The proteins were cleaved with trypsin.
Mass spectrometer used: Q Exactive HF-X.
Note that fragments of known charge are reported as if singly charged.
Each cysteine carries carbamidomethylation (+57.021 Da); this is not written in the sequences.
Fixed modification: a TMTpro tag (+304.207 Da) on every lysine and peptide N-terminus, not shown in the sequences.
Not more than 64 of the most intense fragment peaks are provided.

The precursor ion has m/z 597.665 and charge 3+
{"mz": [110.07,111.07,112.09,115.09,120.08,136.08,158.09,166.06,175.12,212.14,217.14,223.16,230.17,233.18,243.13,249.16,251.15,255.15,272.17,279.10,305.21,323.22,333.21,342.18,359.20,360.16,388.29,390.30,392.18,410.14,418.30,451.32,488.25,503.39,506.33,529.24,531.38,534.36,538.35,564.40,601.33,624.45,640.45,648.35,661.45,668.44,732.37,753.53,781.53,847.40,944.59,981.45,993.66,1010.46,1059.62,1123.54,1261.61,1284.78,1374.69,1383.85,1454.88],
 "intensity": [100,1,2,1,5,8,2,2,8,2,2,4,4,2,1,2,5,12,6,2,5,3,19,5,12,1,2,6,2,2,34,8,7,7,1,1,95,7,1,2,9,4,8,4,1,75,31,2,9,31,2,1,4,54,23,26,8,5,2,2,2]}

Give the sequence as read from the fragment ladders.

Neutral precursor mass: 1789.973 Da, from m/z 597.665 at charge 3+.

Series: y; read from: C-terminus; start: water plus a proton (19.018):
y1 175.12: +156.10 = R
y2 272.17: +97.05 = P
y3 359.20: +87.03 = S
y4 488.25: +129.05 = E
y5 601.33: +113.08 = L/I
y6 732.37: +131.04 = M
y7 847.40: +115.03 = D
y8 1010.46: +163.06 = Y
y9 1123.54: +113.08 = L/I
Step from the last y ion to MH+: 667.44 = an unread stretch

From the N-terminus, the b series, with one proton (1.007) as its origin:
b1 418.30: +417.29 = L/I with the terminal +304.21
b2 531.38: +113.08 = L/I
b3 668.44: +137.06 = H
b4 781.53: +113.09 = L/I
b5 944.59: +163.06 = Y
b6 1059.62: +115.03 = D

The matched peptide reads LIHLYDMLESPR and has a calculated mass of 1789.972 Da. Telling L from I takes more than these masses.

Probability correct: 0.99
Marked peaks: 110.07: imm. H, 112.09: imm. R-NH3, 136.08: imm. Y, 158.09: y1-NH3+, 175.12: y1+, 223.16: internal IH-CO, 243.13: internal LE, 251.15: internal IH, 255.15: y2-NH3+, 272.17: y2+, 279.10: internal YD, 305.21: cleaved tag, 342.18: y3-NH3+, 359.20: y3+, 360.16: internal DML, 390.30: a1+, 392.18: internal LYD, 410.14: internal YDM, 418.30: b1+, 488.25: y4+, 503.39: a2+, 529.24: internal HLYD, 531.38: b2+, 601.33: y5+, 640.45: a3+, 668.44: b3+, 732.37: y6+, 753.53: a4+, 781.53: b4+, 847.40: y7+, 944.59: b5+, 1010.46: y8+, 1059.62: b6+, 1123.54: y9+